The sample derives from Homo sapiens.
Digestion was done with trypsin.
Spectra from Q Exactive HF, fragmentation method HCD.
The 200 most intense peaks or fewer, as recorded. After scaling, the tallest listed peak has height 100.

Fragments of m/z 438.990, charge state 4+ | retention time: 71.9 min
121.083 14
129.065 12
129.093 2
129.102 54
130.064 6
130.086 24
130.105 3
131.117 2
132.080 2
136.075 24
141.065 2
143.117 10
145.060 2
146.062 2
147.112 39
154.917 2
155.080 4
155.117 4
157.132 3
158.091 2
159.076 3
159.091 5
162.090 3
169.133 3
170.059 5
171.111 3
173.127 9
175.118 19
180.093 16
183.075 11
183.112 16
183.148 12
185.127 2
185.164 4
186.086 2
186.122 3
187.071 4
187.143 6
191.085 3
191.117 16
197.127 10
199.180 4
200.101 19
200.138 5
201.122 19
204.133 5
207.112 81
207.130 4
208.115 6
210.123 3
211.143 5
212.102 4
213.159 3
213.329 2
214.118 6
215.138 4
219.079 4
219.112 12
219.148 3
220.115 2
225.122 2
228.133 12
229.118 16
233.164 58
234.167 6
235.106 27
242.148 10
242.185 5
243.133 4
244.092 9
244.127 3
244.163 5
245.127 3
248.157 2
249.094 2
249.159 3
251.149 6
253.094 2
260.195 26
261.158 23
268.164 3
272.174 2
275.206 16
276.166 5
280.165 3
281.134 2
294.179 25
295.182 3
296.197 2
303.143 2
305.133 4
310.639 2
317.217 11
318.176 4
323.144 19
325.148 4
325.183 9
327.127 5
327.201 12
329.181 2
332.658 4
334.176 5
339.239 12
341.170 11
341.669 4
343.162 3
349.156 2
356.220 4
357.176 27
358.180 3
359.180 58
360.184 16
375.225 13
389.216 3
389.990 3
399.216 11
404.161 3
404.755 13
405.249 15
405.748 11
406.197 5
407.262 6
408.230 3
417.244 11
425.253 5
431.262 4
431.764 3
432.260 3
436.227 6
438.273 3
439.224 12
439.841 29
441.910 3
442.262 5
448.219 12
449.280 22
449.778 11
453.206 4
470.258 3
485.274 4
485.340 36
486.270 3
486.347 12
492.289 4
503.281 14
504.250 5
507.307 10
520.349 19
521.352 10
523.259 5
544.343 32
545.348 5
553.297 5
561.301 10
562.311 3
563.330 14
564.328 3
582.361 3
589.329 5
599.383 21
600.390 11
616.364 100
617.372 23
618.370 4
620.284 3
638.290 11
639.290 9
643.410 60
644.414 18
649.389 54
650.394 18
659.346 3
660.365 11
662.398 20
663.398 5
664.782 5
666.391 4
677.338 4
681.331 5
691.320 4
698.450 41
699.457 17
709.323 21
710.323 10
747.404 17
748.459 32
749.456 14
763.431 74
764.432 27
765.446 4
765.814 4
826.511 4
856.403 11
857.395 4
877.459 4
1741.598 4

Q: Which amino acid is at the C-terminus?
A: Lysine, symbol K.

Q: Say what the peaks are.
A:
147.11 → y(1)
275.21 → y(2)
485.34 → y(4)
599.38 → y(5)
698.45 → y(6)
826.51 → y(7)
449.28 → y(8)^2
186.09 → b(2)
323.14 → b(3)
436.23 → b(4)
523.26 → b(5)
638.29 → b(6)
709.32 → b(7)
129.10 → y(1)-H2O
130.09 → y(1)-NH3
582.36 → y(5)-NH3
405.25 → y(7)-NH3^2
305.13 → b(3)-H2O
310.64 → b(6)-H2O^2
691.32 → b(7)-H2O
158.09 → a(2)
408.23 → a(4)
681.33 → a(7)
130.11 → y(1)-H2O 13C
405.75 → y(7)-NH3^2 13C
449.78 → y(8)^2 13C
486.35 → y(4) 13C
600.39 → y(5) 13C
639.29 → b(6) 13C
699.46 → y(6) 13C
710.32 → b(7) 13C

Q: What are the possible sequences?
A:
* GQHLSDAFAQVNPLKK	very high
Further peaks fit a co-eluting peptide: SFVLNLGK [z=2] - y(2) 204.13, b(2) 235.11, y(3) 317.22, b(3) 334.18, y(4) 431.26, y(5) 544.34, b(5) 561.30, y(6) 643.41